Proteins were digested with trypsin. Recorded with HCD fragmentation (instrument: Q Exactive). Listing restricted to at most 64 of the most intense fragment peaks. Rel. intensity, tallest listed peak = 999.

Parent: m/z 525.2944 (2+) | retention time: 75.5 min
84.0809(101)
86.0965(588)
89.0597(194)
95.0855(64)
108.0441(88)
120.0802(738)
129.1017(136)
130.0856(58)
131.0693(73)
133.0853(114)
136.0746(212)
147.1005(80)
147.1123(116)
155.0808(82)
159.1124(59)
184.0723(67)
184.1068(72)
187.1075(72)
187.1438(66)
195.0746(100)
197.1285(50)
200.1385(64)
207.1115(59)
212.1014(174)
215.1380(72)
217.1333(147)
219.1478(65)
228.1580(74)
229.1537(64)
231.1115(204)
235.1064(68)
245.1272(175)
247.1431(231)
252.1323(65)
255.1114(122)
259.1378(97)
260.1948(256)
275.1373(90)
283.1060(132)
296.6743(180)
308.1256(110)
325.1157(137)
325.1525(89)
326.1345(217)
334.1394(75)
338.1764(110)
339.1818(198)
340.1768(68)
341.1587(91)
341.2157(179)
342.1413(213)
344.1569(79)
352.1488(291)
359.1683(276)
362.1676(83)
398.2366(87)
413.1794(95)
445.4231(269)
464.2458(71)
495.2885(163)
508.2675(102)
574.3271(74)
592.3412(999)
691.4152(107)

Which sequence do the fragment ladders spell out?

The 2+ precursor ion, m/z 525.2944, has neutral mass 1048.574 Da.

The y-ion series, read from the C-terminus, with a start of 19.018 (water plus a proton):
y1 147.1123: +128.0945 = K
y3 341.2157: +194.1034 = possibly P + P
y4 398.2366: +57.0209 = G
y5 495.2885: +97.0519 = P
y6 592.3412: +97.0527 = P
y7 691.4152: +99.0740 = V
Delta (MH+ - last y): 358.17 = a gap (residues unknown)

Start at 1.007 (a proton) and follow the b series from the N-terminus:
b2 212.1014: +211.0941 = a gap that fits N + P (order open)
b3 359.1683: +147.0669 = F

These steps get as far as <gap 211.0941>FVPPG<gap 194.1034>K, leaving the gaps open.

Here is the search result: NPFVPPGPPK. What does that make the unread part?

The gap of 211.0941 is NP, calculated 211.096.
The gap of 194.1034 is PP, calculated 194.106.
The peptide's calculated mass is 1048.571 Da.

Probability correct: 0.99
Assigned peaks:
147.1123: y1
341.2157: y3
398.2366: y4
495.2885: y5
592.3412: y6
296.6743: y6²⁺
691.4152: y7
212.1014: b2
359.1683: b3
129.1017: y1-H2O
130.0856: y1-NH3
195.0746: b2-NH3
341.1587: b3-H2O
342.1413: b3-NH3
184.1068: a2
252.1323: int. PPG
84.0809: imm K-NH3
120.0802: imm F